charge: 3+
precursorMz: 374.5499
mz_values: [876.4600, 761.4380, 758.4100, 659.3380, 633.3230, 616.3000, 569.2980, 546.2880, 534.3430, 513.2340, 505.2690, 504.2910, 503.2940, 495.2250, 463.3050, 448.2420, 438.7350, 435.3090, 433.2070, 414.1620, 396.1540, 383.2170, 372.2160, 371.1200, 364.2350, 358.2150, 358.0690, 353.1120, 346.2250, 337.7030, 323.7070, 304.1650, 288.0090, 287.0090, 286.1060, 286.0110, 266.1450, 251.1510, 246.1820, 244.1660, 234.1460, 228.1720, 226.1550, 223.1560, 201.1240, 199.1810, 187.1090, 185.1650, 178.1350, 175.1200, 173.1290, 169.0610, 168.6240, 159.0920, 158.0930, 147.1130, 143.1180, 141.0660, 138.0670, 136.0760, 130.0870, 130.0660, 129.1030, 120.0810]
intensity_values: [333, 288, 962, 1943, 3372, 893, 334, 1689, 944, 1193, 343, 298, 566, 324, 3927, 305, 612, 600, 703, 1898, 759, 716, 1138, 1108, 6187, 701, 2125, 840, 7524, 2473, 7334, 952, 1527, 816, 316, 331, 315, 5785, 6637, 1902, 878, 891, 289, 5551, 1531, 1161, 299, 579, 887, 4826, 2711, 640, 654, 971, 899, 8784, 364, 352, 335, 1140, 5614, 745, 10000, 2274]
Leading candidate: HIIVAT(-h2o)GSDVK
Probability correct: 90%
Modified residues: dehydration on T6 | Precursor mass error: +3.4 ppm | Explained intensity: 58% | Bond coverage: 9 of 10 | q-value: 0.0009 | Residues whose order the peaks leave open: H1-I2
Peak annotations: 129.1030 y(1)-H2O, 130.0870 y(1)-NH3, 141.0660 int(T(-h2o)G), 147.1130 y(1), 223.1560 a(2), 228.1720 y(2)-H2O, 246.1820 y(2), 251.1510 b(2), 337.7030 b(7)^2, 346.2250 b(3)-H2O, 364.2350 b(3), 372.2160 b(8)-H2O^2, 435.3090 a(4), 438.7350 b(9)^2, 448.2420 y(4), 463.3050 b(4), 505.2690 y(5), 534.3430 b(5), 659.3380 y(7), 758.4100 y(8), 761.4380 b(8), 876.4600 b(9)

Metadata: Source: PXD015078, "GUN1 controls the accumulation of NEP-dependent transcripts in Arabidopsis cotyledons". Sample source (organism): Arabidopsis thaliana. Experimental condition: strain: Col-0; genotype: wild type; material: seedlings (cotyledons); treatment: none (no lincomycin); time: 6 days after sowing; extract: soluble protein fraction. Proteins were cut into peptides with trypsin. Analysis was carried out on Q Exactive.